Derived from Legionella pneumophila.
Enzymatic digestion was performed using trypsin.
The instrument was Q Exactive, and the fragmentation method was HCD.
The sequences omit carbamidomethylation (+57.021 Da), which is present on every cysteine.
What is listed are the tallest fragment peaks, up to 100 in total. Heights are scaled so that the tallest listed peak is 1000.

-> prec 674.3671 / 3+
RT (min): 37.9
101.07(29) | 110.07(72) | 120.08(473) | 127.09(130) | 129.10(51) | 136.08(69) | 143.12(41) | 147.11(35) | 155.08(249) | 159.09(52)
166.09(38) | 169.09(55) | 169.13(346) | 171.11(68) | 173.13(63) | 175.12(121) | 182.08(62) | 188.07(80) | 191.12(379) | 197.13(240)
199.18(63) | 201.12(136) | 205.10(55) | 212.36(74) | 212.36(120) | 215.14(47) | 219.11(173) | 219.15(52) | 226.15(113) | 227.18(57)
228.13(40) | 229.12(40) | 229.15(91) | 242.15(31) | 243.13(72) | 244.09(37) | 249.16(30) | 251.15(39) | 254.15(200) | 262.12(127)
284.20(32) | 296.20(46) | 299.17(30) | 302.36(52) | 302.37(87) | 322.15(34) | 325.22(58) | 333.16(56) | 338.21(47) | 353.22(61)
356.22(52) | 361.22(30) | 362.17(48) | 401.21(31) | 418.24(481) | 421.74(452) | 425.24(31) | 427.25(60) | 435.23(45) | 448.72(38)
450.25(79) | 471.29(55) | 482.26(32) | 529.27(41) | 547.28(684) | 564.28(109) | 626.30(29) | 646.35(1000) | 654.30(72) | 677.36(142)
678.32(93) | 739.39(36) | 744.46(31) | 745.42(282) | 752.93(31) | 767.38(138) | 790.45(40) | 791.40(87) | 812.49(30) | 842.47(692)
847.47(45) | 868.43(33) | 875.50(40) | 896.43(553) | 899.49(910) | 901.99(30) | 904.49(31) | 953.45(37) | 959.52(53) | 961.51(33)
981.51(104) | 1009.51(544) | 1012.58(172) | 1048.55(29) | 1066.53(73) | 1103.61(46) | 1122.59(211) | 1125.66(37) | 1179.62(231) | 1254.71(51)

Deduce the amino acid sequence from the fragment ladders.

The precursor ion at m/z 674.3671 carries charge 3+, so its neutral mass is 2020.079 Da.

y-ion ladder, read starting at the C-terminus, from H2O plus a proton (19.018):
y1 175.12: +156.10 = R
y3 361.22: +186.10 = perhaps S + V (order unknown)
y4 418.24: +57.02 = G
y5 547.28: +129.04 = E
y6 646.35: +99.07 = V
y7 745.42: +99.07 = V
y8 842.47: +97.05 = P
y9 899.49: +57.02 = G
y10 1012.58: +113.09 = L/I
y11 1125.66: +113.08 = L/I
y12 1254.71: +129.05 = E
Last y ion to MH+: 766.38 = a gap of unknown composition

Starting from a proton (1.007), the b series reads from the N-terminus:
b2 219.11: +218.10 = perhaps A + F (order unknown)
b3 333.16: +114.05 = N
b? 654.30: +321.14 = a gap of unknown composition
b? 767.38: +113.08 = L/I
b? 896.43: +129.05 = E
b? 1009.51: +113.08 = L/I
b? 1122.59: +113.08 = L/I
b? 1179.62: +57.03 = G

Reading, N- to C-terminus: [218.10]N[321.14]LELLGPVVEG[186.10]R (unresolved stretches are given as masses). L is written for L/I.

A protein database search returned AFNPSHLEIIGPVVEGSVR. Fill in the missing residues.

218.10 = AF (calculated 218.106)
321.14 = PSH (calculated 321.144)
186.10 = SV (calculated 186.100)
Peptide mass: 2020.074 Da (calculated).

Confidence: high
Peak annotations:
immonium H	110.07
immonium F	120.08
int(GP-CO)	127.09
int(IG-CO)	143.12
int(GP)	155.08
int(PV-CO)	169.13
int(IG)	171.11
y1	175.12
a2	191.12
int(PV)	197.13
int(II-CO)	199.18
int(VE-CO)	201.12
int(LE-CO)	215.14
b2	219.11
int(II)	227.18
int(VE)	229.12
int(LE)	243.13
int(HL)	251.15
int(GPV)	254.15
int(FN)	262.12
int(IIG)	284.20
int(PVV)	296.20
int(PSH)	322.15
b3	333.16
int(LEI-H2O)	338.21
int(GPVV)	353.22
int(LEI)	356.22
y3	361.22
y4-NH3	401.21
y4	418.24
y8(2+)	421.74
int(PVVE)	425.24
int(PSHL)	435.23
b8(2+)	448.72
y9(2+)	450.25
int(PVVEG)	482.26
y5-H2O	529.27
y5	547.28
int(PSHLE)	564.28
a6	626.30
y6	646.35
b6	654.30
int(PSHLEI)	677.36
a7	739.39
y7	745.42
y14(2+)	752.93
b7	767.38
y8	842.47
a8	868.43
b8	896.43
y9	899.49
y17(2+)	901.99
a9	981.51
b9	1009.51
y10	1012.58
b10	1122.59
y11	1125.66
b11	1179.62
y12	1254.71